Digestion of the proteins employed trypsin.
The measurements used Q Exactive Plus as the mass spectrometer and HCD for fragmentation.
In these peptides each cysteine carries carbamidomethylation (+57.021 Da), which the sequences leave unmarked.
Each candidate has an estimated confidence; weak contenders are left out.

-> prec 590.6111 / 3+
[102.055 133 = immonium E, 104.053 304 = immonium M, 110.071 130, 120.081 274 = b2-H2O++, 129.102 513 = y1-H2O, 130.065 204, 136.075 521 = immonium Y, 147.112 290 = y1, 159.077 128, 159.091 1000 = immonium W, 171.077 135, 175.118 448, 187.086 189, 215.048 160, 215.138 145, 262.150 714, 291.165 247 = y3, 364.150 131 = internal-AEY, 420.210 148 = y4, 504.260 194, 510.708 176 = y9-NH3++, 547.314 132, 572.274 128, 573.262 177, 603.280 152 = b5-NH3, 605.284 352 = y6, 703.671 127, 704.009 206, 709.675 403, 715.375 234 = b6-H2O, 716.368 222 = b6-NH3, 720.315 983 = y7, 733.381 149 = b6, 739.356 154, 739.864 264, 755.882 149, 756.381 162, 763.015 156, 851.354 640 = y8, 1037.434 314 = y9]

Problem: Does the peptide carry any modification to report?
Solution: No.

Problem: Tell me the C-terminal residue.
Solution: Lysine [K].

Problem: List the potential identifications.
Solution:
1. QKAEYIWMDGQEGSK [confident]

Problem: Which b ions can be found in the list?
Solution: b6.